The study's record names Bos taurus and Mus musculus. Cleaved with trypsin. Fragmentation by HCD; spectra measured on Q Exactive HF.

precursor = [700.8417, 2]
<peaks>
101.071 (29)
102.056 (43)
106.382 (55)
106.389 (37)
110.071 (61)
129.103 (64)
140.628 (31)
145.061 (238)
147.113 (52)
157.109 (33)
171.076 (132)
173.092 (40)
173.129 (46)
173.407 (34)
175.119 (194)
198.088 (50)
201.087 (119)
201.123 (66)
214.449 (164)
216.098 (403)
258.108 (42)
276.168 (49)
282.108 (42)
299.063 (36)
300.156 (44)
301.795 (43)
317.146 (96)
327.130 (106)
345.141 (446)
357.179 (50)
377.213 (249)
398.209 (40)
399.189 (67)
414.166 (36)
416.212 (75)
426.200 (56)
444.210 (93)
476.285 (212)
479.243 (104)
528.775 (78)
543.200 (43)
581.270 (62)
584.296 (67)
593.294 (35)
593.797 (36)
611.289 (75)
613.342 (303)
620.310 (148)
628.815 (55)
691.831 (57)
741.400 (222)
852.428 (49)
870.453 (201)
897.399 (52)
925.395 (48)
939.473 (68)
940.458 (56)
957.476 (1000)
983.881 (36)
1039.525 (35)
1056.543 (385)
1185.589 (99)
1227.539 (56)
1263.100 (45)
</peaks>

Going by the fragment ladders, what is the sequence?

The 2+ precursor at m/z 700.8417 corresponds to a neutral mass of 1399.669 Da.

Stepping through the y ions from the C-terminus, beginning from water plus a proton (19.018):
y1 175.119: +156.101 = R
y2 276.168: +101.049 = T
y3 377.213: +101.045 = T
y4 476.285: +99.072 = V
y5 613.342: +137.057 = H
y6 741.400: +128.058 = Q
y7 870.453: +129.053 = E
y8 957.476: +87.023 = S
y9 1056.543: +99.067 = V
y10 1185.589: +129.046 = E
From the last y ion to the whole peptide (MH+): 215.09 = perhaps N + T, or Q + S (order unknown)

The b ions, taken from the N-terminus, build up from a proton (1.007):
b2 145.061: +144.054 = perhaps G + S (order unknown)
b3 216.098: +71.037 = A
b4 345.141: +129.043 = E
b5 444.210: +99.069 = V
b 925.395: +481.185 = residues not identified by this step

Result: <144.054>AEVSEQHVTTR, incomplete where a mass is shown.

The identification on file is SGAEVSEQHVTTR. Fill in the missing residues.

- SG: calculated 144.053, observed 144.054
The peptide's calculated mass is 1399.669 Da.

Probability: 99%
Fragment assignments: y1 = 175.119; y2 = 276.168; y3 = 377.213; y4 = 476.285; y5 = 613.342; y6 = 741.400; y7 = 870.453; y8 = 957.476; y8 2+ = 479.243; y9 = 1056.543; y9 2+ = 528.775; y10 = 1185.589; y10 2+ = 593.294; y11 2+ = 628.815; b2 = 145.061; b3 = 216.098; b4 = 345.141; b5 = 444.210; b9 = 925.395; y1-H2O = 157.109; y7-H2O = 852.428; y8-H2O = 939.473; y8-NH3 = 940.458; y9-NH3 = 1039.525; y10-H2O 2+ = 584.296; y11-NH3 2+ = 620.310; b3-H2O = 198.088; b4-H2O = 327.130; b5-H2O = 426.200; a4 = 317.146; a5 = 416.212; p-H2O 2+ = 691.831; int AE-CO = 173.092; int VT-CO = 173.129; int AE = 201.087; int VT = 201.123; int EQ = 258.108; int AEV = 300.156; int GAEV = 357.179; imm. Q = 101.071; imm. E = 102.056; imm. H = 110.071; y10 2+ iso1 = 593.797